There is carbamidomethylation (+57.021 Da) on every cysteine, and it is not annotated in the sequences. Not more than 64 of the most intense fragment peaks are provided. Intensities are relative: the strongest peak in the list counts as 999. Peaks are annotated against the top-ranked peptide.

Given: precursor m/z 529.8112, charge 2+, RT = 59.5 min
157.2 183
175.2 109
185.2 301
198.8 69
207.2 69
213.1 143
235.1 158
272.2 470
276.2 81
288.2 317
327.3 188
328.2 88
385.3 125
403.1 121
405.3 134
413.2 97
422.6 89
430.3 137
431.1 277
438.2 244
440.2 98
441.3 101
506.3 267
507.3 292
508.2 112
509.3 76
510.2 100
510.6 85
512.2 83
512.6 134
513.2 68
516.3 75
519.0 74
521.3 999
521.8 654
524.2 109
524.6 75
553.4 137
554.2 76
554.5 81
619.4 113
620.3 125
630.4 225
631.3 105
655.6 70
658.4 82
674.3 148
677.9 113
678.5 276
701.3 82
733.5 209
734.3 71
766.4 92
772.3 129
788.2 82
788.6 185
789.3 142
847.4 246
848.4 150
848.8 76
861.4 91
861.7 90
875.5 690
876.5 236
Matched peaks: y1 at 175.2; y2 at 276.2; y3 at 405.3; y4 at 506.3; y5 at 619.4; b3 at 327.3; b4 at 440.2; b5 at 553.4; y1-H2O at 157.2; b7-NH3 at 766.4; parent-H2O++ at 521.3; parent-NH3++ at 521.8
Interpretation: VVQLLTETR (high, 99%)
Calculated mass: 1057.6132 Da; Backbone bonds with an ion: 6 of 8; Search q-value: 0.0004; From protein: Peptidase M16C associated domain-containing protein (AB1Y20_010073, A0AB34K3E1); Protein positions: 730-738; Precursor neutral mass: 1057.608 Da; Order taken from the database: V1-Q3

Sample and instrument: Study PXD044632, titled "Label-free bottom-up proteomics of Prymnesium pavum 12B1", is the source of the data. Sample source (organism): Prymnesium parvum. Conditions of this sample: strain: 12B1; material: lyophilized cell pellet; extract: tryptic peptides (urea/SDS lysate). The sample was digested using trypsin. MS/MS on Orbitrap Fusion, fragmentation by CID. Fragment m/z values are accurate only to about 0.5.